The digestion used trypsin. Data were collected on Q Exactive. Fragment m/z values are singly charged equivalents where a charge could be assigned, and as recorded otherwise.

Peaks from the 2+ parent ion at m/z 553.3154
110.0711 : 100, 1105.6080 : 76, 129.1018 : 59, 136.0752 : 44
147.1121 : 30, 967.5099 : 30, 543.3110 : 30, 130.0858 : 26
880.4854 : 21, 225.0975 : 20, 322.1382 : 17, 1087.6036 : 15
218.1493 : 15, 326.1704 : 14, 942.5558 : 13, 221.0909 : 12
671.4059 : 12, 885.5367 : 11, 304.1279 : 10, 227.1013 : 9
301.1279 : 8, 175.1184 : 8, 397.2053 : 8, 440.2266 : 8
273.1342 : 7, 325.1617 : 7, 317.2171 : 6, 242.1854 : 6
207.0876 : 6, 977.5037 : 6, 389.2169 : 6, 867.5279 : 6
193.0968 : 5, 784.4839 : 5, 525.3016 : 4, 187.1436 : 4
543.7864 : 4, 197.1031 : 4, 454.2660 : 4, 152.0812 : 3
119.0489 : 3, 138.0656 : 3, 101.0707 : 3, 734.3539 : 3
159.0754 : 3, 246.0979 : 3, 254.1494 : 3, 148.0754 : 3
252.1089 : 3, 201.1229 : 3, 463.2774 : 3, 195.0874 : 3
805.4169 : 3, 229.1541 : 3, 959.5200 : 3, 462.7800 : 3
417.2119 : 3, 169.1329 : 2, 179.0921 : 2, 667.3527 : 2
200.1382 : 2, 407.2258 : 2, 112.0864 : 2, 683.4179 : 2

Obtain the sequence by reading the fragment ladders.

Precursor neutral mass is 1104.616 Da (m/z 553.3154, charge state 2+).

The y-ion series, read from the C-terminus, with a start of 19.018 (water plus a proton):
y1 147.1121: +128.0943 = K
y2 218.1493: +71.0372 = A
y3 317.2171: +99.0678 = V
y5 543.3110: +226.0939 = a gap that may be E + P (this step gives no order)
y6 671.4059: +128.0949 = K
y7 784.4839: +113.0780 = L/I
y8 885.5367: +101.0528 = T
y9 942.5558: +57.0191 = G
Remainder from the last y ion to MH+: 163.07 = Y

b series, N-terminal end first, starting from the mass of a proton (1.007):
b2 221.0909: +220.0836 = a gap that may be G + Y (this step gives no order)
b3 322.1382: +101.0473 = T
b? 959.5200: +637.3818 = an unread stretch
Going from the last b ion to the whole peptide (MH+ minus water): 128.09 = K

Partial sequence: YGTLK<226.0939>VAK. Mass does not tell L from I, so L stands for either.

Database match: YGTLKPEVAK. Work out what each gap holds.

226.0939: PE, 226.095 by calculation
Calculated mass 1104.618 Da; observed 1104.616 Da.

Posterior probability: 99%
Peaks accounted for: 129.1018 -> y1-H2O | 136.0752 -> Imm-Y | 147.1121 -> y1 | 543.3110 -> y5 | 130.0858 -> y1-NH3 | 322.1382 -> b3 | 218.1493 -> y2 | 326.1704 -> internal-PEV | 942.5558 -> y9 | 221.0909 -> b2 | 671.4059 -> y6 | 885.5367 -> y8 | 304.1279 -> b3-H2O | 397.2053 -> internal-PEVA | 317.2171 -> y3 | 867.5279 -> y8-H2O | 193.0968 -> a2 | 784.4839 -> y7 | 525.3016 -> y5-H2O | 454.2660 -> internal-KPEV | 201.1229 -> y2-NH3 | 463.2774 -> y9-H2O^2 13C | 959.5200 -> b9 | 462.7800 -> y9-H2O^2 | 417.2119 -> b4-H2O | 200.1382 -> y2-H2O